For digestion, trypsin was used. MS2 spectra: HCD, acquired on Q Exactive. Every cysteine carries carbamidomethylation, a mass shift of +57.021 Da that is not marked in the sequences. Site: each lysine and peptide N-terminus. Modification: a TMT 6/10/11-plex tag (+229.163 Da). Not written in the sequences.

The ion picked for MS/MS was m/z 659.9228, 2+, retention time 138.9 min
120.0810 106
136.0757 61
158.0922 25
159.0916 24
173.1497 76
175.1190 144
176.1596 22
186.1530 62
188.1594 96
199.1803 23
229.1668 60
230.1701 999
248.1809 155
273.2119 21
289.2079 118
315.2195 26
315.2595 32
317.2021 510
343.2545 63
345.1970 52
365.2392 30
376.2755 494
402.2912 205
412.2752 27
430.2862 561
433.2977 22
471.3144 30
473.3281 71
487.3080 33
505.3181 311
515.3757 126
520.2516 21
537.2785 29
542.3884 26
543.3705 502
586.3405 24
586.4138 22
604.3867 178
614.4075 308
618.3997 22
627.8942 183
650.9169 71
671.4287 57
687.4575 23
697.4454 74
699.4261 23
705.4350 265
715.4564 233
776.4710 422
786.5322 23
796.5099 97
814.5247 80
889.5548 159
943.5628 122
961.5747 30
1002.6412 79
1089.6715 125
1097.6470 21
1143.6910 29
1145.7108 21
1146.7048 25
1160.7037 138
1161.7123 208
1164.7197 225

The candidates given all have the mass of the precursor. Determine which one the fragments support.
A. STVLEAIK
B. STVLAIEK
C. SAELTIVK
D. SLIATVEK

Candidate D. For the b and y ions, the match counts are 4 for A, 7 for B, 4 for C and 14 for D.

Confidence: almost certain, 99%
Fragment assignments: tag ion 230.17 | b(2) 430.29 | b(1) 317.20 | b(3) 543.37 | y(1) 376.28 | y(5) 776.47 | y(2) 505.32 | b(4) 614.41 | y(4) 705.44 | b(5) 715.46 | a(2) 402.29 | y(3) 604.39 | y(6) 889.55 | a(3) 515.38 | b(7) 943.56 | a(1) 289.21 | b(6)-18 796.51 | b(6) 814.52 | y(7) 1002.64 | b(5)-18 697.45 | precursor-18(2+) 650.92 | y(2)-18 487.31 | b(2)-18 412.28 | a(6) 786.53 | a(5) 687.46 | a(4) 586.41